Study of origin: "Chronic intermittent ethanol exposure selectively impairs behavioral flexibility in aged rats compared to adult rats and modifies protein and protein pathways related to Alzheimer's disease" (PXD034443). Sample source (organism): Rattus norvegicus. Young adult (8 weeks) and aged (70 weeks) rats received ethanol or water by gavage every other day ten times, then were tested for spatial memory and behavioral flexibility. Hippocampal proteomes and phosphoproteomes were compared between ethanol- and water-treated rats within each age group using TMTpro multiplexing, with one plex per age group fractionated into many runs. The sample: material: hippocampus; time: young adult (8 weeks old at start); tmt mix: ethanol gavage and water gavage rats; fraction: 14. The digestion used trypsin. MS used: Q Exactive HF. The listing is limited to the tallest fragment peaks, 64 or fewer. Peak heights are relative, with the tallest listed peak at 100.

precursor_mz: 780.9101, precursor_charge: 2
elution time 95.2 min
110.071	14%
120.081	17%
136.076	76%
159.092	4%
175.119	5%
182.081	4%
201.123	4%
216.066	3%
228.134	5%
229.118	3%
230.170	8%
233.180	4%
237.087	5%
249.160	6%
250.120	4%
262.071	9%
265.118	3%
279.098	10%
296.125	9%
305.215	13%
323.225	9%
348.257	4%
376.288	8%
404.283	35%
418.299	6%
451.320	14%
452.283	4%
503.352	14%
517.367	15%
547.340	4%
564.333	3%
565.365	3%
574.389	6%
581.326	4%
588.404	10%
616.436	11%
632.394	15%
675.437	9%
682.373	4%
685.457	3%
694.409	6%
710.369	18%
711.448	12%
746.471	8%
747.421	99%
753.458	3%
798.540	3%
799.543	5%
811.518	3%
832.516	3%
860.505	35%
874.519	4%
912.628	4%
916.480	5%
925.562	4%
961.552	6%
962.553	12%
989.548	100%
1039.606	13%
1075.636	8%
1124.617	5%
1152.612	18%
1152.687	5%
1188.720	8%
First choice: [+304.2071]-VVEDIEYLNY [0.99]
Modified residues: a TMTpro tag on the N-terminus; Theoretical neutral mass: 1559.8044 Da; Precursor mass error: +0.8 ppm; Bond coverage: 9 of 9; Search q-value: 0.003; Precursor neutral mass: 1559.806 Da; Cleavage: one end was not made by the enzyme
Peak labels:
136.076 → immonium Y
182.081 → y1
201.123 → internal VE-CO
228.134 → internal LN
229.118 → internal VE
279.098 → y2-NH3
296.125 → y2
305.215 → cleaved tag
376.288 → a1
404.283 → b1
503.352 → b2
632.394 → b3
747.421 → b4
832.516 → a5
860.505 → b5
961.552 → a6
989.548 → b6
1124.617 → a7
1152.612 → b7